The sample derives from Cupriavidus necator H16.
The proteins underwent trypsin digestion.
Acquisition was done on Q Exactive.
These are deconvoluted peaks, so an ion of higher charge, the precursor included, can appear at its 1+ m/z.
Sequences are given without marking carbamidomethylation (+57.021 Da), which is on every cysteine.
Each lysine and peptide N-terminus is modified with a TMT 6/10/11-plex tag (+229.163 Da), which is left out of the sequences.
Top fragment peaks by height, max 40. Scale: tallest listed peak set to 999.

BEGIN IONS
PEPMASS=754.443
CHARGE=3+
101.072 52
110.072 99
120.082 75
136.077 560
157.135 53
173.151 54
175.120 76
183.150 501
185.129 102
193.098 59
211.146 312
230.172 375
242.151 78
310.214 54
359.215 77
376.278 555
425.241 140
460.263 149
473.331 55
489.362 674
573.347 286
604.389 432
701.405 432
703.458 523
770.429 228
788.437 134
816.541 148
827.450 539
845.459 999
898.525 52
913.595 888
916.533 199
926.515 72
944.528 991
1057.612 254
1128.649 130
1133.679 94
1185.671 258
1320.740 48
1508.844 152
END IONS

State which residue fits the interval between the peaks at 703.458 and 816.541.
The gap is 113.083, which matches leucine or isoleucine (L/I), residue mass 113.084.

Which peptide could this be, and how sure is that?
ETLQSGVLAGYPIVDIK
Confidence in the match: 0.99

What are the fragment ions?
845.46 = b6 | 944.53 = b7 | 913.60 = y6 | 489.36 = y2 | 136.08 = imm(Y) | 376.28 = y1 | 827.45 = b6-H2O | 703.46 = y4 | 183.15 = int PI-CO | 701.41 = b4 | 604.39 = y3 | 230.17 = intact tag | 211.15 = int PI | 573.35 = b3 | 1185.67 = b10 | 1057.61 = b8 | 770.43 = b5-H2O | 916.53 = a7 | 460.26 = b2 | 816.54 = y5 | 425.24 = int PIVD | 788.44 = b5 | 1128.65 = b9 | 185.13 = int LA | 1133.68 = y8 | 242.15 = int LQ | 359.22 = b1 | 926.52 = b7-H2O | 310.21 = int PIV | 157.14 = int LA-CO | 101.07 = imm(Q)

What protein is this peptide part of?
Elongation factor G (fusA, Q0K4Z4), residues 554 to 570.